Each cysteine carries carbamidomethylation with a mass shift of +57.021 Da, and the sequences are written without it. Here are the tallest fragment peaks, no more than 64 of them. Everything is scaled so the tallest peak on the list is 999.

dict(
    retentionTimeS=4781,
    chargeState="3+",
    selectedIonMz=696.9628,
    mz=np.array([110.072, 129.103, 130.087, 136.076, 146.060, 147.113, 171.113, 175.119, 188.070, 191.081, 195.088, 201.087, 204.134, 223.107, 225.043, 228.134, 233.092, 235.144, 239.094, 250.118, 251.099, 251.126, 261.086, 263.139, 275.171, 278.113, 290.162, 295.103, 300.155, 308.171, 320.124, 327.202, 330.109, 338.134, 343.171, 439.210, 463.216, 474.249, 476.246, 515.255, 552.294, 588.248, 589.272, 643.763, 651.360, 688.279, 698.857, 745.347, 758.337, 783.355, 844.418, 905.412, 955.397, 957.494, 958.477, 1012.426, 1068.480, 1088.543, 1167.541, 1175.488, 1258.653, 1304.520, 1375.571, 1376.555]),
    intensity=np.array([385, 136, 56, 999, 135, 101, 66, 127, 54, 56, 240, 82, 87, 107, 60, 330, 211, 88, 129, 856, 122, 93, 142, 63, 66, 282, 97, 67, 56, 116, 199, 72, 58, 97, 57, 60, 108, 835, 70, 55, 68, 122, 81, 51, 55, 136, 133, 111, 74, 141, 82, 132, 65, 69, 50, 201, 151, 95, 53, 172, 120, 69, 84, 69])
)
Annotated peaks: y1 = 175.119; y4 = 474.249; y5 = 589.272; y7 = 783.355; y9 = 955.397; y10 = 1012.426; y11 = 1175.488; y11++ = 588.248; y12 = 1304.520; y13 = 1375.571; b2 = 278.113; y12-H2O++ = 643.763; b2-NH3 = 261.086; a2 = 250.118; internal VA = 171.113; internal GH = 195.088; internal AE = 201.087; internal YV-CO = 235.144; internal YV = 263.139; internal VAE = 300.155; internal YSS-H2O = 320.124; internal YSS = 338.134; internal YVAE = 463.216; immonium H = 110.072; immonium Y = 136.076
Candidates, best first:
  NYSSYVAEYGGDGHDPMAR	0.99
Molecular formula: C89H125N25O32S
Monoisotopic mass: 2087.8643 Da
Precursor mass error: +1.1 ppm
Share of listed intensity explained: 60%
Backbone bonds with an ion: 10 of 18
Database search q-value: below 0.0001
Protein: Flagellar associated protein (CHLRE_03g199500v5, A0A2K3DZI2)
Protein positions: 273-291
Order not shown by the fragments: N1-Y2, S3-V6, G11-D12, G13-H14, P16-A18

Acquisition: Source organism: Chlamydomonas reinhardtii. Sample conditions: strain: 21gr (CC-1690, mt+); genotype: wild type; material: cilia. The peptides result from digestion with trypsin. Instrument and fragmentation method: Q Exactive HF, HCD.